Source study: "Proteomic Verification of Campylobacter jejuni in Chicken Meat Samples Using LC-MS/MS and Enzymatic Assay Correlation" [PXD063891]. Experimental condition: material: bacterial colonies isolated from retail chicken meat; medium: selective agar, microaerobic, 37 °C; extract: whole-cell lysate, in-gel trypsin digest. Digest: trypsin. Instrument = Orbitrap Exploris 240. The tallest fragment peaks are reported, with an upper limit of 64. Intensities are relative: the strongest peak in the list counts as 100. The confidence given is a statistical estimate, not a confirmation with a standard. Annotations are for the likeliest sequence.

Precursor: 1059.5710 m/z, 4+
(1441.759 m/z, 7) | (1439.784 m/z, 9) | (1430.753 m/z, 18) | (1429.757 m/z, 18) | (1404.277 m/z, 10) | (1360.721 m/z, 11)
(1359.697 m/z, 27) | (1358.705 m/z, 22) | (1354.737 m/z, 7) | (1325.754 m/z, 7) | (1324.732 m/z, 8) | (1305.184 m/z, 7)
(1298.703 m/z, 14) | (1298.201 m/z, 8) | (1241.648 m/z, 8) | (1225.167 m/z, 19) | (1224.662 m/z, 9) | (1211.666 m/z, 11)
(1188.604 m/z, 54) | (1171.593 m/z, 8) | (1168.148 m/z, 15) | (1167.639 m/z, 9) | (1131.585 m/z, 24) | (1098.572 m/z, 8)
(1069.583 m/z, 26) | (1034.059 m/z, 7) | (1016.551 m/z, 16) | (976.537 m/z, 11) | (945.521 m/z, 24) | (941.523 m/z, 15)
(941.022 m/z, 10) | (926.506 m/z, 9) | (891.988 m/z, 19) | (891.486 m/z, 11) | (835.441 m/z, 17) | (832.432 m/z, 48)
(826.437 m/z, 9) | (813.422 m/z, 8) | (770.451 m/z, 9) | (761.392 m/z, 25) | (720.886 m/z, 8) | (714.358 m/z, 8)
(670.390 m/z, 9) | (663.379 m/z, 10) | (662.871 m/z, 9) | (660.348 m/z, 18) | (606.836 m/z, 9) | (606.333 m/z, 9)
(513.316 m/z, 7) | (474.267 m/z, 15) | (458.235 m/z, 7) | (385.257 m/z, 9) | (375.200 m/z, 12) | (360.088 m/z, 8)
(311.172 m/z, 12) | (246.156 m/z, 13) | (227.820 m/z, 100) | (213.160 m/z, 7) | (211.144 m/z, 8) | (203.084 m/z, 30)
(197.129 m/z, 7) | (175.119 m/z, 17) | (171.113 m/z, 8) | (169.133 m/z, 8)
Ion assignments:
175.119 y1
246.156 y2
375.200 y3
474.267 y4
660.348 y5
761.392 y6
832.432 y7
945.521 y8
1016.551 y9
1131.585 y10
1188.604 y11
1358.705 y13
1429.757 y14
1098.572 b9
1211.666 b10
606.333 b10++
1324.732 b11
662.871 b11++
1439.784 b12
891.486 b15++
941.022 b16++
976.537 b17++
1171.593 y11-NH3
826.437 b14-NH3++
1430.753 b26-NH3++
169.133 int. PV-CO
171.113 int. VA
197.129 int. PV
213.160 int. LV
311.172 int. PVN
670.390 int. PVNFLV
606.836 b10++ isotope
663.379 b11++ isotope
891.988 b15++ isotope
941.523 b16++ isotope
Proposed peptide: FFHKNPDLVLIDTQLVANAPVNFLVAGIGDALATWVEAR (0.99)
Modifications: none | Molecular formula: C197H304N50O54 | Error: -0.7 ppm | Bond coverage: 20 of 38 | Residues whose order the peaks leave open: F1-V9, T13-L15, N18-V25, G27-I28